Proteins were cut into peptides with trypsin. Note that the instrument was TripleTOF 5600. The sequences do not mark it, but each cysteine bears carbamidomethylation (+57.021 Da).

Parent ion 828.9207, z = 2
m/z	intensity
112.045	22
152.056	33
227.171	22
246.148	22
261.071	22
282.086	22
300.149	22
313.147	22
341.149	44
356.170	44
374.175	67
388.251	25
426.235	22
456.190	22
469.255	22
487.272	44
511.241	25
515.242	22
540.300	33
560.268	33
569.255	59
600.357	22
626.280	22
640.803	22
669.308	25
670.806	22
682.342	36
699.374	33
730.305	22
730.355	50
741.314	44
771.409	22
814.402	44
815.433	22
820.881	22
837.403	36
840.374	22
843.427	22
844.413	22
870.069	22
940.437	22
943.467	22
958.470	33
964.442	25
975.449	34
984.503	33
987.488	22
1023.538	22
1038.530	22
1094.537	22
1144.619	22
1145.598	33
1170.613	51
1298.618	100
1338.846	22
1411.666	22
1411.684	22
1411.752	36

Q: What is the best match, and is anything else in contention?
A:
1) EMLIADGIDPNELLN (prob. 99%)

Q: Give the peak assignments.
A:
246.148: y2
341.149: int. PNE
356.170: b3-H2O
374.175: b3
469.255: b4-H2O
487.272: b4
540.300: b5-H2O
682.342: y6-NH3
699.374: y6
730.355: b7
814.402: y7
843.427: b8
940.437: b9-H2O
958.470: b9
984.503: y9
1298.618: b12
1411.684: b13

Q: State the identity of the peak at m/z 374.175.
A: The peak at m/z 374.175 belongs to b3, i.e. the first 3 residues (EML), charge 1+.

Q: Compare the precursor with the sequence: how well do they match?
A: The mass error is +11.6 ppm, as the calculated m/z is 828.9111.